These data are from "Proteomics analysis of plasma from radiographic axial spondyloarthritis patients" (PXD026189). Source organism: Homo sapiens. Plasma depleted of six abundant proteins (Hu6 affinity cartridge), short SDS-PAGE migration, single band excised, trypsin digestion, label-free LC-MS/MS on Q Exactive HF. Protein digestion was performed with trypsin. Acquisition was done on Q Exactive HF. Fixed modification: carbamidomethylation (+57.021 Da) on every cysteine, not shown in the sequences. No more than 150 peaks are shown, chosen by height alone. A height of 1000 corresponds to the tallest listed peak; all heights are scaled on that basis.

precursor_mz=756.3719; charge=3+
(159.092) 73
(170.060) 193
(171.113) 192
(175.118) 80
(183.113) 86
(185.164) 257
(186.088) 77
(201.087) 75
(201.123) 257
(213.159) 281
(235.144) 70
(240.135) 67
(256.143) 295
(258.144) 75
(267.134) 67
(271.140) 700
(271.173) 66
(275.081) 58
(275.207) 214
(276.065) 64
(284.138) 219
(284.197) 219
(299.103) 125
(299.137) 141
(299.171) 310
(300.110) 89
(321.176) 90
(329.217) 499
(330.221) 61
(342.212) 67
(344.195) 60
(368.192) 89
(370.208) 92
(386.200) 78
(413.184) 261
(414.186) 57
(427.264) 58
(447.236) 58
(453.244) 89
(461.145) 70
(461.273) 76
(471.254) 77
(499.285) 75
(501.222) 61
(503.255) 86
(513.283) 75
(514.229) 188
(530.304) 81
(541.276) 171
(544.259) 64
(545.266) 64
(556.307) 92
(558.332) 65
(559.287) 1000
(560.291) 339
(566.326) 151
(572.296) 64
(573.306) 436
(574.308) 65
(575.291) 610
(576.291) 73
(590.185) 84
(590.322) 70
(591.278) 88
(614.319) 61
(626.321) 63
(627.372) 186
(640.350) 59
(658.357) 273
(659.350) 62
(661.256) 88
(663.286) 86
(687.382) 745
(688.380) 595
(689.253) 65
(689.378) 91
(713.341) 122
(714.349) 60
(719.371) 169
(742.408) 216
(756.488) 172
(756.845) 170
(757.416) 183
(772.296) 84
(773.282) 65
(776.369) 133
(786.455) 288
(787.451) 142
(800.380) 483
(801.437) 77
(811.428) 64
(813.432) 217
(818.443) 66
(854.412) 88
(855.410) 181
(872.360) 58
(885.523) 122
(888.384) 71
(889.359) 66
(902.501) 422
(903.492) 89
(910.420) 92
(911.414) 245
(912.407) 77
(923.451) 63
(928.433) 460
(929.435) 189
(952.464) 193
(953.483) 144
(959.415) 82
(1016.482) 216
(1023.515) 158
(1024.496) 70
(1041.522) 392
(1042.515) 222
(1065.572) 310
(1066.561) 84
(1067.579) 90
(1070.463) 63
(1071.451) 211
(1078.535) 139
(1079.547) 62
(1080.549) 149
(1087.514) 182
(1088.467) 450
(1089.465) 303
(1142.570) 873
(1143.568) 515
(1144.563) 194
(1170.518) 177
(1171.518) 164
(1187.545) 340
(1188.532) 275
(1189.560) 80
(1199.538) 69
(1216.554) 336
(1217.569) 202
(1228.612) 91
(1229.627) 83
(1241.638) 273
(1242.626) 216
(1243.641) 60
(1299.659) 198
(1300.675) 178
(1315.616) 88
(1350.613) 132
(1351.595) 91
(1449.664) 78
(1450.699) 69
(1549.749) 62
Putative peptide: no confident match